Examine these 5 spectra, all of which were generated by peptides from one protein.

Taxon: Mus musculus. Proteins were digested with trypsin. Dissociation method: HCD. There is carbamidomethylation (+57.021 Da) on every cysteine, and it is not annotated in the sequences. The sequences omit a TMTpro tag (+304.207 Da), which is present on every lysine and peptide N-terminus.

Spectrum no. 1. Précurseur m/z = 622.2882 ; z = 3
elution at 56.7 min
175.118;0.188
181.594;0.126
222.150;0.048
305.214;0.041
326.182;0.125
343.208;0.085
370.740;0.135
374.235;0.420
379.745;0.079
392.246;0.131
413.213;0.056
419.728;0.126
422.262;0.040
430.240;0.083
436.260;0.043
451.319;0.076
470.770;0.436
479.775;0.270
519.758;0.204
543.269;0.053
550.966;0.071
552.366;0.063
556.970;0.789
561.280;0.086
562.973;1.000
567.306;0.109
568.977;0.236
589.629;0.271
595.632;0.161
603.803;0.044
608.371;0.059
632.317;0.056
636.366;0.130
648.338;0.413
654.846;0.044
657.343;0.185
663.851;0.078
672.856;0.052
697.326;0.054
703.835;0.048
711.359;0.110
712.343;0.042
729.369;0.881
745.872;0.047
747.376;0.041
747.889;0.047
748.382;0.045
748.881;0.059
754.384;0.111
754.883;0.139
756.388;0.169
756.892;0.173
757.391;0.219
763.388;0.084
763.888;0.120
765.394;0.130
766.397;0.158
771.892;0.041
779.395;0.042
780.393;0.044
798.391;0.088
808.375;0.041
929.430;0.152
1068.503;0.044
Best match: S(+79.97)PIRMS(+79.97)PAMSPAR
Match probability: 99%
Could also be: none close
Labelled peaks:
175.118;0.188 "y1"
181.594;0.126 "?"
222.150;0.048 "?"
305.214;0.041 "whole tag"
326.182;0.125 "y3-NH3"
343.208;0.085 "y3"
370.740;0.135 "b4-H3PO4^2"
374.235;0.420 "?"
379.745;0.079 "?"
392.246;0.131 "?"
413.213;0.056 "y4-NH3"
419.728;0.126 "b4^2"
422.262;0.040 "?"
430.240;0.083 "y4"
436.260;0.043 "b5-H3PO4^2"
451.319;0.076 "?"
470.770;0.436 "?"
479.775;0.270 "?"
519.758;0.204 "b6-H3PO4^2"
543.269;0.053 "y5-H2O"
550.966;0.071 "?"
552.366;0.063 "?"
556.970;0.789 "?"
561.280;0.086 "y5"
562.973;1.000 "?"
567.306;0.109 "?"
568.977;0.236 "?"
589.629;0.271 "p-H3PO4^3"
595.632;0.161 "?"
603.803;0.044 "b8-H3PO4^2"
608.371;0.059 "?"
632.317;0.056 "y6"
636.366;0.130 "?"
648.338;0.413 "y12-H3PO4^2"
654.846;0.044 "?"
657.343;0.185 "?"
663.851;0.078 "?"
672.856;0.052 "?"
697.326;0.054 "y12^2"
703.835;0.048 "?"
711.359;0.110 "y7-H2O"
712.343;0.042 "y7-NH3"
729.369;0.881 "y7"
745.872;0.047 "?"
747.376;0.041 "?"
747.889;0.047 "?"
748.382;0.045 "?"
748.881;0.059 "?"
754.384;0.111 "?"
754.883;0.139 "?"
756.388;0.169 "?"
756.892;0.173 "?"
757.391;0.219 "?"
763.388;0.084 "?"
763.888;0.120 "?"
765.394;0.130 "?"
766.397;0.158 "?"
771.892;0.041 "?"
779.395;0.042 "?"
780.393;0.044 "?"
798.391;0.088 "y8-H3PO4"
808.375;0.041 "?"
929.430;0.152 "y9-H3PO4"
1068.503;0.044 "?"

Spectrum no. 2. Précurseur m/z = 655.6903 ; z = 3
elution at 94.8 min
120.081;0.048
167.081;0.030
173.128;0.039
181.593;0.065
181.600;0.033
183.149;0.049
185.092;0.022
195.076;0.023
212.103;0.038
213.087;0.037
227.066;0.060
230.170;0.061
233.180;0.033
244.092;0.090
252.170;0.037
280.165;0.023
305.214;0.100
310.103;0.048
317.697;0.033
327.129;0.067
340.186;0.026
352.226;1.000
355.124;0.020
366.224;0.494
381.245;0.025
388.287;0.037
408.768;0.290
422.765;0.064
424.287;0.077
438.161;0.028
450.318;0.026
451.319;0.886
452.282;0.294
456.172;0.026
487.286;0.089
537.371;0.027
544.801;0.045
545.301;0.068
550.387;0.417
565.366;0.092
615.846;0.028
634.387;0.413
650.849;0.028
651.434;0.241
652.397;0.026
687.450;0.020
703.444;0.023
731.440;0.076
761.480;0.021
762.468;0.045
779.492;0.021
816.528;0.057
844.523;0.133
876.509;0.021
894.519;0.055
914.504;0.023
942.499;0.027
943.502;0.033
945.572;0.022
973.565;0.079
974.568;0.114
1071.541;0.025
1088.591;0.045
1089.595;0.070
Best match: FIS(+79.97)PLEDQTVK
Match probability: 99%
Could also be: none close
Labelled peaks:
120.081;0.048 "immonium F"
167.081;0.030 "?"
173.128;0.039 "?"
181.593;0.065 "?"
181.600;0.033 "?"
183.149;0.049 "?"
185.092;0.022 "?"
195.076;0.023 "?"
212.103;0.038 "?"
213.087;0.037 "?"
227.066;0.060 "?"
230.170;0.061 "?"
233.180;0.033 "?"
244.092;0.090 "int(DQ)"
252.170;0.037 "?"
280.165;0.023 "?"
305.214;0.100 "whole tag"
310.103;0.048 "?"
317.697;0.033 "?"
327.129;0.067 "?"
340.186;0.026 "int(PLE)"
352.226;1.000 "?"
355.124;0.020 "?"
366.224;0.494 "?"
381.245;0.025 "y4-H2O^2"
388.287;0.037 "?"
408.768;0.290 "?"
422.765;0.064 "?"
424.287;0.077 "a1"
438.161;0.028 "?"
450.318;0.026 "?"
451.319;0.886 "y1"
452.282;0.294 "b1"
456.172;0.026 "?"
487.286;0.089 "?"
537.371;0.027 "a2"
544.801;0.045 "?"
545.301;0.068 "?"
550.387;0.417 "y2"
565.366;0.092 "b2"
615.846;0.028 "?"
634.387;0.413 "b3-H3PO4"
650.849;0.028 "?"
651.434;0.241 "y3"
652.397;0.026 "?"
687.450;0.020 "?"
703.444;0.023 "?"
731.440;0.076 "b4-H3PO4"
761.480;0.021 "y4-H2O"
762.468;0.045 "y4-NH3"
779.492;0.021 "y4"
816.528;0.057 "?"
844.523;0.133 "b5-H3PO4"
876.509;0.021 "y5-H2O"
894.519;0.055 "y5"
914.504;0.023 "a5"
942.499;0.027 "b5"
943.502;0.033 "?"
945.572;0.022 "?"
973.565;0.079 "b6-H3PO4"
974.568;0.114 "?"
1071.541;0.025 "b6"
1088.591;0.045 "b7-H3PO4"
1089.595;0.070 "?"

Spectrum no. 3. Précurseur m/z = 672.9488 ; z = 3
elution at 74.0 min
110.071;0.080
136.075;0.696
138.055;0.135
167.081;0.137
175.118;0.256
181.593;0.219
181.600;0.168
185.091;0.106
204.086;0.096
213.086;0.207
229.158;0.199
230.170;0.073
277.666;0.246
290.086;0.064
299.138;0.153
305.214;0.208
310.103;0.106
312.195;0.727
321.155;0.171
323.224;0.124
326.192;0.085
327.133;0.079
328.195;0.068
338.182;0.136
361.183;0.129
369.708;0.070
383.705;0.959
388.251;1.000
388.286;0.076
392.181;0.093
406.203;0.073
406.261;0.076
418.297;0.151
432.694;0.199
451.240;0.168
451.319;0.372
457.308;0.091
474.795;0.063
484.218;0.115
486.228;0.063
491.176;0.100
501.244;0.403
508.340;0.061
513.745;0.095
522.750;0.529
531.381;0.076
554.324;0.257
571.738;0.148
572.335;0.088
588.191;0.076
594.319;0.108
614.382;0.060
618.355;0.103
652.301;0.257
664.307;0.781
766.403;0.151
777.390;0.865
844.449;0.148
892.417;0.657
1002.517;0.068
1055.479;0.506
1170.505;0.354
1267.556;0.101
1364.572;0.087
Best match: T(+79.97)PS(+79.97)PDYDLYYYR
Match probability: 99%
Could also be: none close
Labelled peaks:
110.071;0.080 "?"
136.075;0.696 "immonium Y"
138.055;0.135 "?"
167.081;0.137 "?"
175.118;0.256 "y1"
181.593;0.219 "?"
181.600;0.168 "?"
185.091;0.106 "?"
204.086;0.096 "?"
213.086;0.207 "?"
229.158;0.199 "?"
230.170;0.073 "?"
277.666;0.246 "?"
290.086;0.064 "?"
299.138;0.153 "?"
305.214;0.208 "whole tag"
310.103;0.106 "?"
312.195;0.727 "?"
321.155;0.171 "y2-NH3"
323.224;0.124 "?"
326.192;0.085 "?"
327.133;0.079 "?"
328.195;0.068 "?"
338.182;0.136 "y2"
361.183;0.129 "?"
369.708;0.070 "?"
383.705;0.959 "?"
388.251;1.000 "?"
388.286;0.076 "?"
392.181;0.093 "int(YDL)"
406.203;0.073 "?"
406.261;0.076 "?"
418.297;0.151 "?"
432.694;0.199 "?"
451.240;0.168 "?"
451.319;0.372 "?"
457.308;0.091 "?"
474.795;0.063 "?"
484.218;0.115 "y3-NH3"
486.228;0.063 "b1"
491.176;0.100 "int(PDYD)"
501.244;0.403 "y3"
508.340;0.061 "?"
513.745;0.095 "?"
522.750;0.529 "?"
531.381;0.076 "?"
554.324;0.257 "?"
571.738;0.148 "?"
572.335;0.088 "?"
588.191;0.076 "?"
594.319;0.108 "?"
614.382;0.060 "?"
618.355;0.103 "?"
652.301;0.257 "b3-H3PO4"
664.307;0.781 "y4"
766.403;0.151 "?"
777.390;0.865 "y5"
844.449;0.148 "?"
892.417;0.657 "y6"
1002.517;0.068 "?"
1055.479;0.506 "y7"
1170.505;0.354 "y8"
1267.556;0.101 "y9"
1364.572;0.087 "?"

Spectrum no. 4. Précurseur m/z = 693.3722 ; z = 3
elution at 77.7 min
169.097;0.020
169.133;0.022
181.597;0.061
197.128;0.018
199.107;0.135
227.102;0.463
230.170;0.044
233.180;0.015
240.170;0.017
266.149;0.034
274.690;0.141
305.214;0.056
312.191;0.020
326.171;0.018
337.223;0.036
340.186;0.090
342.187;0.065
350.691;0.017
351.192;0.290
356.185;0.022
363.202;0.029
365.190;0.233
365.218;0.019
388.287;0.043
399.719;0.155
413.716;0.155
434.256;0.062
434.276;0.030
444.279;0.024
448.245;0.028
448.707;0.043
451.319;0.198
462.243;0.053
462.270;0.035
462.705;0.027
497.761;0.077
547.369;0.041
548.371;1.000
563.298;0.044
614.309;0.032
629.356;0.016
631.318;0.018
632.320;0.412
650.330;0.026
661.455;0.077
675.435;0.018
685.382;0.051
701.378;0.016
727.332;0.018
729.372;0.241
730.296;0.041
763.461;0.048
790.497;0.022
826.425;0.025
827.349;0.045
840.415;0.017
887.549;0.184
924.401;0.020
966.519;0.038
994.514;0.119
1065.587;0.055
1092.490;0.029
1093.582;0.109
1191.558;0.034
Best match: EES(+79.97)PPPAVPEIPK
Match probability: 99%
Could also be: none close
Labelled peaks:
169.097;0.020 "int(PA)"
169.133;0.022 "int(VP-CO)"
181.597;0.061 "?"
197.128;0.018 "int(VP)"
199.107;0.135 "int(PE-CO)"
227.102;0.463 "int(PE)"
230.170;0.044 "?"
233.180;0.015 "?"
240.170;0.017 "?"
266.149;0.034 "int(PPA)"
274.690;0.141 "y2^2"
305.214;0.056 "whole tag"
312.191;0.020 "?"
326.171;0.018 "int(VPE)"
337.223;0.036 "?"
340.186;0.090 "int(PEI)"
342.187;0.065 "?"
350.691;0.017 "?"
351.192;0.290 "?"
356.185;0.022 "?"
363.202;0.029 "int(PPPA)"
365.190;0.233 "?"
365.218;0.019 "int(PPAV)"
388.287;0.043 "?"
399.719;0.155 "?"
413.716;0.155 "?"
434.256;0.062 "b1"
434.276;0.030 "?"
444.279;0.024 "y5^2"
448.245;0.028 "?"
448.707;0.043 "?"
451.319;0.198 "y1"
462.243;0.053 "?"
462.270;0.035 "int(PPPAV)"
462.705;0.027 "?"
497.761;0.077 "?"
547.369;0.041 "?"
548.371;1.000 "y2"
563.298;0.044 "b2"
614.309;0.032 "?"
629.356;0.016 "?"
631.318;0.018 "?"
632.320;0.412 "b3-H3PO4"
650.330;0.026 "?"
661.455;0.077 "y3"
675.435;0.018 "?"
685.382;0.051 "?"
701.378;0.016 "?"
727.332;0.018 "?"
729.372;0.241 "b4-H3PO4"
730.296;0.041 "b3"
763.461;0.048 "?"
790.497;0.022 "y4"
826.425;0.025 "b5-H3PO4"
827.349;0.045 "b4"
840.415;0.017 "?"
887.549;0.184 "y5"
924.401;0.020 "b5"
966.519;0.038 "?"
994.514;0.119 "b7-H3PO4"
1065.587;0.055 "?"
1092.490;0.029 "b7"
1093.582;0.109 "b8-H3PO4"
1191.558;0.034 "b8"

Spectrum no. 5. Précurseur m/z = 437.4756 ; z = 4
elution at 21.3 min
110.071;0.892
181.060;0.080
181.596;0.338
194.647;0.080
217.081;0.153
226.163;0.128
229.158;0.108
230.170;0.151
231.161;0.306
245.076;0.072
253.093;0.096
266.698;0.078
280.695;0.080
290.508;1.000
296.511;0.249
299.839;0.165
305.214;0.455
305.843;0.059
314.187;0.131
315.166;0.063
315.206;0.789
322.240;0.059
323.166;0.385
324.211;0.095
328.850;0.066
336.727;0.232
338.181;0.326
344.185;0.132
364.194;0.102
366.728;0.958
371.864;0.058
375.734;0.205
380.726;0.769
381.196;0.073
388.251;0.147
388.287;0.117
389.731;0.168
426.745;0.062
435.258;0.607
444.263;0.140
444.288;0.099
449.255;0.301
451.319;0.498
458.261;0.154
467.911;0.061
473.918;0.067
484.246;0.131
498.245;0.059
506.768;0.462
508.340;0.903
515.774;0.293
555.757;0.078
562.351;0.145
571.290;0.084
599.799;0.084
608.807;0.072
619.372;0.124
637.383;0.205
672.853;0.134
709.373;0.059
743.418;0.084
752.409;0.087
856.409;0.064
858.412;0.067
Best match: RVS(+79.97)MHDEGK
Match probability: 99%
Could also be: none close
Labelled peaks:
110.071;0.892 "immonium H"
181.060;0.080 "?"
181.596;0.338 "?"
194.647;0.080 "?"
217.081;0.153 "int(DE-CO)"
226.163;0.128 "y1^2"
229.158;0.108 "?"
230.170;0.151 "?"
231.161;0.306 "b1^2"
245.076;0.072 "int(DE)"
253.093;0.096 "int(HD)"
266.698;0.078 "?"
280.695;0.080 "b2^2"
290.508;1.000 "?"
296.511;0.249 "?"
299.839;0.165 "?"
305.214;0.455 "whole tag"
305.843;0.059 "?"
314.187;0.131 "?"
315.166;0.063 "?"
315.206;0.789 "b3-H3PO4^2"
322.240;0.059 "?"
323.166;0.385 "?"
324.211;0.095 "?"
328.850;0.066 "?"
336.727;0.232 "?"
338.181;0.326 "?"
344.185;0.132 "?"
364.194;0.102 "b3^2"
366.728;0.958 "?"
371.864;0.058 "?"
375.734;0.205 "?"
380.726;0.769 "b4-H3PO4^2"
381.196;0.073 "?"
388.251;0.147 "?"
388.287;0.117 "?"
389.731;0.168 "?"
426.745;0.062 "?"
435.258;0.607 "?"
444.263;0.140 "?"
444.288;0.099 "?"
449.255;0.301 "b5-H3PO4^2"
451.319;0.498 "y1"
458.261;0.154 "?"
467.911;0.061 "?"
473.918;0.067 "?"
484.246;0.131 "?"
498.245;0.059 "b5^2"
506.768;0.462 "b6-H3PO4^2"
508.340;0.903 "y2"
515.774;0.293 "?"
555.757;0.078 "b6^2"
562.351;0.145 "?"
571.290;0.084 "b7-H3PO4^2"
599.799;0.084 "b8-H3PO4^2"
608.807;0.072 "?"
619.372;0.124 "y3-H2O"
637.383;0.205 "y3"
672.853;0.134 "?"
709.373;0.059 "b3-H2O"
743.418;0.084 "?"
752.409;0.087 "y4"
856.409;0.064 "?"
858.412;0.067 "?"

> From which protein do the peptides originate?
Titin (Ttn, A2ASS6).